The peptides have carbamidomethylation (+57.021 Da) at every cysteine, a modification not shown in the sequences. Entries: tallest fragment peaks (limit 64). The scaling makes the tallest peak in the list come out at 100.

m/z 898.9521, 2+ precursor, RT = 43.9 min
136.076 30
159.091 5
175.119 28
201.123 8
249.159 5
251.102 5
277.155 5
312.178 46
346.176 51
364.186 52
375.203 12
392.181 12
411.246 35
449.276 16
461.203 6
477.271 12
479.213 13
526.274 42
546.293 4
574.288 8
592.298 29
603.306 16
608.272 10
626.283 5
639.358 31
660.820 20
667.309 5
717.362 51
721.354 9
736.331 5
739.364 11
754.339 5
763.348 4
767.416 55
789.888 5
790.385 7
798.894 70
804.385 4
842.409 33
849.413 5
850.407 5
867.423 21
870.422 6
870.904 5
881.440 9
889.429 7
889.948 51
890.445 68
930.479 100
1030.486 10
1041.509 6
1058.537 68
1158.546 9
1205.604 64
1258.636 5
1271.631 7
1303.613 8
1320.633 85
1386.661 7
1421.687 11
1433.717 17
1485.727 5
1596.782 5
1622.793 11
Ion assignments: y1 +R 175.12; y2 +H 312.18; y3 +V 411.25; y4 +D 526.27; y5 +L 639.36; y6 +Q 767.42; y7 +Y 930.48; y8 +Q 1058.54; y9 +F 1205.60; y9²⁺ 603.31; y10 +D 1320.63; y10²⁺ 660.82; y11 +L 1433.72; y11²⁺ 717.36; y12 +Y 1596.78; y12²⁺ 798.89; y13²⁺ +S 842.41; b2 +LS 201.12; b3 +Y 364.19; b4 +L 477.27; b5 +D 592.30; b6 +F 739.36; b7 +Q 867.42; b8 +Y 1030.49; b9 +Q 1158.55; b10 +L 1271.63; b11 +D 1386.66; b12 +V 1485.73; b13 +H 1622.79; y8-NH3 1041.51; y10-NH3 1303.61; y12-H2O²⁺ 789.89; y12-NH3²⁺ 790.39; b3-H2O 346.18; b5-H2O 574.29; b6-H2O 721.35; b7-H2O 849.41; a4 449.28; precursor-H2O²⁺ 889.95; precursor-NH3²⁺ 890.45; internal YL-CO 249.16; internal SY 251.10; internal YL 277.16; internal YLD 392.18; internal SYLD 479.21; immonium Y 136.08
Peptide call: LSYLDFQYQLDVHR, 99%
Modified residues: none
Theoretical neutral mass: 1795.8893 Da
Error: +0.2 ppm
Bond coverage: 13 of 13
Precursor neutral mass: 1795.890 Da

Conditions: Experimental condition: run type: standard. Fragmentation | HCD. Sample: chemically synthesised peptides.